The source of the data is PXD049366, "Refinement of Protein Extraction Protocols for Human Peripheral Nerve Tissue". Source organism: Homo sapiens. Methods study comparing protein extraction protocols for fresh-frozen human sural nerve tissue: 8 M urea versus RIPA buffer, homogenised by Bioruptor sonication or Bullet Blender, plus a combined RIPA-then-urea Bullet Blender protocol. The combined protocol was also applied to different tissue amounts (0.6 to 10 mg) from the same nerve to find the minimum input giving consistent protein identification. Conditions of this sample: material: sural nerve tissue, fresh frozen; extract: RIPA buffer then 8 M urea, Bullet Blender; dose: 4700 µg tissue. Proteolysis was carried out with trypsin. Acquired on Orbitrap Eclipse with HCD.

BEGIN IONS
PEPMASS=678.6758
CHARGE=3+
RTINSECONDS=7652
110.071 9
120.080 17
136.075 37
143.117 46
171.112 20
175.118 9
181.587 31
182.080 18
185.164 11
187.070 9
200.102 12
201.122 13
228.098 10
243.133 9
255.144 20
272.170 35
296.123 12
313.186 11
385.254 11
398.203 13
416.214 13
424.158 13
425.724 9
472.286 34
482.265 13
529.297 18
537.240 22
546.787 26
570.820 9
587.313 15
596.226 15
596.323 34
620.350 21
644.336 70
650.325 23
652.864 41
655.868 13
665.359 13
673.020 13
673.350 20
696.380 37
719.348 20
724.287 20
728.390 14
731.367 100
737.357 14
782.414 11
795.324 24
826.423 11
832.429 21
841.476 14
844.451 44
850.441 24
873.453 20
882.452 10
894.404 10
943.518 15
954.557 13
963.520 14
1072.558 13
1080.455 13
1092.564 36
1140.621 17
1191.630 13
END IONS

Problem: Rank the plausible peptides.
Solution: AVSSAIAQLLGEVAQGNENY (99%)

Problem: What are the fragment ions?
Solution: immonium Y (136.075) | a2 (143.117) | b2 (171.112) | y1 (182.080) | y2 (296.123) | internal IAQ (313.186) | b5-H2O (398.203) | b5 (416.214) | b6 (529.297) | y5 (596.226) | y6 (724.287) | b8 (728.390) | y7 (795.324) | b9 (841.476) | b10 (954.557) | y10 (1080.455) | b12 (1140.621)

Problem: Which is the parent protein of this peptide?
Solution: Talin-1 (TLN1, Q9Y490), residues 1097 to 1116.

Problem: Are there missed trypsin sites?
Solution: Zero.